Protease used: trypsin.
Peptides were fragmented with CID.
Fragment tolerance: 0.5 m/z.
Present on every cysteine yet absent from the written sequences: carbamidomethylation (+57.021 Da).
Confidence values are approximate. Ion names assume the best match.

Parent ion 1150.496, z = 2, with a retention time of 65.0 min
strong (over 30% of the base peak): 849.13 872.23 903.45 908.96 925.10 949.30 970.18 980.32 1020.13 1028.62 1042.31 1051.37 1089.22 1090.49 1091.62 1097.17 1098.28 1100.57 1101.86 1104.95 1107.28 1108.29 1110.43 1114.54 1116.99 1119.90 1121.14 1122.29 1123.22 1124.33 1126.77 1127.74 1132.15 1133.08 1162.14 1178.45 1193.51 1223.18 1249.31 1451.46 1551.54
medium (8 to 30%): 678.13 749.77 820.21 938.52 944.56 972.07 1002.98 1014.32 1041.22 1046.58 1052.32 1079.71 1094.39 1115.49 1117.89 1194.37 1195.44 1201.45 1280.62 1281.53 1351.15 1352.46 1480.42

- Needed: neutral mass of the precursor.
  Using (m/z − 1.00728) × 2, the mass is 2298.977 Da.

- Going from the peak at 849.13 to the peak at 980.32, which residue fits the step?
  Here the gap is 131.19, a match for methionine (M) with its residue mass of 131.04.

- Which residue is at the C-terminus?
  Threonine [T].

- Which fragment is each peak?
  - 678.13: y6+
- 820.21: y8+
- 849.13: b7+
- 949.30: y9+
- 980.32: b8+
- 1020.13: y10+
- 1042.31: y20++
- 1051.37: b9+
- 1052.32: b9+ 13C
- 1094.39: a10+
- 1107.28: y11+
- 1108.29: y11+ 13C
- 1122.29: b10+
- 1178.45: y12+
- 1193.51: b11+
- 1194.37: b11+ 13C
- 1249.31: y13+
- 1280.62: b12+
- 1281.53: b12+ 13C
- 1451.46: y15+
- 1480.42: b14+
- 1551.54: b15+

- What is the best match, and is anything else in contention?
  SEKFDELMAAASAEAADGEEQT, 0.99

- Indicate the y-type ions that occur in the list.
  y6, y8, y9, y10, y11, y12, y13, y15 and y20.

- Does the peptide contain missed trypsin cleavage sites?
  Missed cleavage count: 1; located after K3.